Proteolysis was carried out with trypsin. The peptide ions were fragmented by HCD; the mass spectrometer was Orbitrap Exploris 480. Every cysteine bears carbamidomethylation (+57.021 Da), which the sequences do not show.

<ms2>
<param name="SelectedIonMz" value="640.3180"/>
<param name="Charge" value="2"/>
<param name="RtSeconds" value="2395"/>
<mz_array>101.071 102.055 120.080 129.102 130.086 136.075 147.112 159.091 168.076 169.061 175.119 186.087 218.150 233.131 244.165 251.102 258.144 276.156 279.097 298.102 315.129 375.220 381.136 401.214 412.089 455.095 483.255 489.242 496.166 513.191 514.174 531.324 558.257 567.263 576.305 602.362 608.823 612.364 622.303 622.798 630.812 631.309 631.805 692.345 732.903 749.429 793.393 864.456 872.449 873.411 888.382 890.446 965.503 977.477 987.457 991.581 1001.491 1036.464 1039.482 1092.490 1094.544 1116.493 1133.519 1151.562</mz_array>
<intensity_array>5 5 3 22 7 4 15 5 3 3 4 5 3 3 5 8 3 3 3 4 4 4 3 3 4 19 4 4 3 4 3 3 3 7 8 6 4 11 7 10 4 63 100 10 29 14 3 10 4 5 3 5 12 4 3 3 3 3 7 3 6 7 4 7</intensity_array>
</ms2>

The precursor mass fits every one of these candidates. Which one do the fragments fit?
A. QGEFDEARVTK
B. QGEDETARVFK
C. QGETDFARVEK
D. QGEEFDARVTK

C fits best. b and y ions matched in the spectrum: 9 for A, 9 for B, 15 for C and 9 for D.

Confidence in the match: 99%
Assignments: 631.81 is parent-NH3++; 631.31 is parent-H2O++; 129.10 is y(1)-H2O; 147.11 is y(1); 749.43 is y(6); 965.50 is y(8); 864.46 is y(7); 567.26 is b(10)++; 130.09 is y(1)-NH3; 1116.49 is b(10)-NH3; 1151.56 is y(10); 1094.54 is y(9); 602.36 is y(5); 101.07 is a(1); 102.06 is immonium E; 186.09 is b(2); 315.13 is b(3); 298.10 is b(3)-NH3; 1133.52 is b(10); 375.22 is y(3); 483.26 is y(8)++; 513.19 is b(5)-H2O; 888.38 is b(8)-NH3; 558.26 is b(10)-H2O++; 120.08 is immonium F; 531.32 is y(4); 168.08 is b(2)-H2O; 276.16 is y(2); 987.46 is b(9)-NH3; 514.17 is b(5)-NH3; 169.06 is b(2)-NH3; 258.14 is y(2)-H2O